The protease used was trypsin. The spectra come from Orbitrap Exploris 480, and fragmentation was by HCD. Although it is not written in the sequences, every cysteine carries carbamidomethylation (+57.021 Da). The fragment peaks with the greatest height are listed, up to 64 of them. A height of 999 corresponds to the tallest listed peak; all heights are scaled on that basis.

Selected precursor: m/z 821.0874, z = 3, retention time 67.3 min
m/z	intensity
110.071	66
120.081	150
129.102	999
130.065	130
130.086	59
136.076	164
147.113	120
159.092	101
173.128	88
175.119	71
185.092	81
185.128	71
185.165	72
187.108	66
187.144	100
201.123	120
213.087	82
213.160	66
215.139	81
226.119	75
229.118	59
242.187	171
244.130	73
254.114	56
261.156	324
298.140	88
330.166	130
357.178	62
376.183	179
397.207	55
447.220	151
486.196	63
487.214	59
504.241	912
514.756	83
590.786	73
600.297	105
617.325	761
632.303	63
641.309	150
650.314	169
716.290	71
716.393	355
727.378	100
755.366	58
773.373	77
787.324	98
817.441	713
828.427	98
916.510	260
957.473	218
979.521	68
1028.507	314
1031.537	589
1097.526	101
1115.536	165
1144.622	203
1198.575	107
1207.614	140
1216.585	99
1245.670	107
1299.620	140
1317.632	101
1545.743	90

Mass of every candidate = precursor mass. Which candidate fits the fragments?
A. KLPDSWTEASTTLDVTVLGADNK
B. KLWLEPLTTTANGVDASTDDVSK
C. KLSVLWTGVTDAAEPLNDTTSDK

A = KLPDSWTEASTTLDVTVLGADNK.

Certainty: firm
Annotation: 129.102 (y_1-H2O); 504.241 (y_5); 617.325 (y_6); 817.441 (y_8); 1031.537 (y_10); 716.393 (y_7); 261.156 (y_2); 1028.507 (b_9); 916.510 (y_9); 957.473 (b_8); 1144.622 (y_11); 376.183 (y_3); 242.187 (b_2); 650.314 (b_12-H2O++); 1115.536 (b_10); 447.220 (y_4); 1299.620 (b_12-H2O); 330.166 (int. TLD); 147.113 (y_1); 201.123 (int. VT); 1198.575 (b_11-H2O); 1245.670 (y_12); 600.297 (y_6-NH3); 1097.526 (b_10-H2O); 159.092 (imm W); 1317.632 (b_12); 727.378 (b_6); 187.144 (int. TL-CO); 1216.585 (b_11); 828.427 (b_7); 1545.743 (b_14); 173.128 (int. VT-CO); 514.756 (b_9++); 213.087 (int. PD); 215.139 (int. TL); 185.092 (int. PD-CO); 773.373 (b_14++); 244.130 (y_2-NH3); 185.165 (int. VL-CO); 716.290 (int. PDSWTE); 213.160 (int. VL); 486.196 (int. PDSW); 357.178 (int. LGAD); 487.214 (y_5-NH3); 229.118 (int. LD); 130.086 (y_1-NH3)